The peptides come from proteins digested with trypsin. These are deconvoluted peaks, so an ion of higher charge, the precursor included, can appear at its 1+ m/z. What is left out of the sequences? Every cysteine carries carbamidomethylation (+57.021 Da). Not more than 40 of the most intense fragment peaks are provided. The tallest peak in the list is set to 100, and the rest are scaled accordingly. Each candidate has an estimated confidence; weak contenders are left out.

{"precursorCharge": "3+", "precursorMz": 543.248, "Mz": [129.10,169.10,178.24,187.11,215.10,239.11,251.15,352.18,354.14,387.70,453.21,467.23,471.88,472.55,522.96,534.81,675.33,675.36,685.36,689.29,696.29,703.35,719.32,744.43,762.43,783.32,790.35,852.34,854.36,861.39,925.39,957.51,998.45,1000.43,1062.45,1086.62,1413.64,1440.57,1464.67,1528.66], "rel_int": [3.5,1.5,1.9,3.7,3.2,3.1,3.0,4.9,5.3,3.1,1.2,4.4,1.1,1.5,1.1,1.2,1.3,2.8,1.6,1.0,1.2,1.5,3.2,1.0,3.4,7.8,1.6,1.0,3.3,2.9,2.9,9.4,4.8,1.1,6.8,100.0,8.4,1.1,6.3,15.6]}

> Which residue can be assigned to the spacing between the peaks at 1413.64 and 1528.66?
The interval measures 115.02 and matches aspartate (D), residue mass 115.03.

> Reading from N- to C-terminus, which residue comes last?
Lysine, written K.

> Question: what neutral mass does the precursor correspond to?
That works out to 1626.722 Da: (m/z − 1.00728) × 3.

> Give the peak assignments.
696.29 -> y5, 783.32 -> y6 +S, 854.36 -> y7 +A, 925.39 -> y8 +A, 1062.45 -> y9 +H, 1413.64 -> y12 +THI, 471.88 -> y12(3+), 1528.66 -> y13 +D, 215.10 -> b2 +VD, 453.21 -> b4 +TH, 703.35 -> b6 +IH, 352.18 -> b6(2+), 387.70 -> b7(2+) +A, 129.10 -> y1-H2O, 719.32 -> y6-CH4SO, 861.39 -> y8-CH4SO, 998.45 -> y9-CH4SO, 1464.67 -> y13-CH4SO, 187.11 -> a2, 675.36 -> a6, 354.14 -> DTH internal, 467.23 -> DTHI internal

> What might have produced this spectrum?
- VDTHIHAASCM[Oxidation]NQK 99%